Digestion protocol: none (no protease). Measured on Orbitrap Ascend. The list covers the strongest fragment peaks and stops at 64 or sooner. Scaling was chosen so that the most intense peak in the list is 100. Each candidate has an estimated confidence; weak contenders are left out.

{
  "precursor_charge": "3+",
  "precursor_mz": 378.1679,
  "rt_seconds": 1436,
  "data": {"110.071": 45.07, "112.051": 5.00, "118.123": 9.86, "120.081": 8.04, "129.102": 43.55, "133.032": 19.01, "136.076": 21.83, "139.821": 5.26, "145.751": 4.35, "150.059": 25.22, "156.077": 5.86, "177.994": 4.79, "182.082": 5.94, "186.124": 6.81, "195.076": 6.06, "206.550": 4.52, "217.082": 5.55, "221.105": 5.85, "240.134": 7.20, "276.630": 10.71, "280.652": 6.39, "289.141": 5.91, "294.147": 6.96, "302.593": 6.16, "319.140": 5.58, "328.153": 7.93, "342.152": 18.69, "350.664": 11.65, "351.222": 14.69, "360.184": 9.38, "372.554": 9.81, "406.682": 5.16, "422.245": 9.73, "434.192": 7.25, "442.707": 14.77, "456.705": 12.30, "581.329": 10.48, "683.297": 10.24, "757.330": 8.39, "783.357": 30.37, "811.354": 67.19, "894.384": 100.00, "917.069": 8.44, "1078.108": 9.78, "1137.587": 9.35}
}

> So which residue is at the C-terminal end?
It is methionine (M).

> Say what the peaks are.
150.059 [y1+ +M], 276.630 [b4++], 683.297 [b5+ +M], 342.152 [b5++], 811.354 [b6+ +Q], 456.705 [b7++ +T], 894.384 [b7-H2O+], 783.357 [a6+], 110.071 [immonium H]

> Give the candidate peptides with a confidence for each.
HEREMQTAM (99%)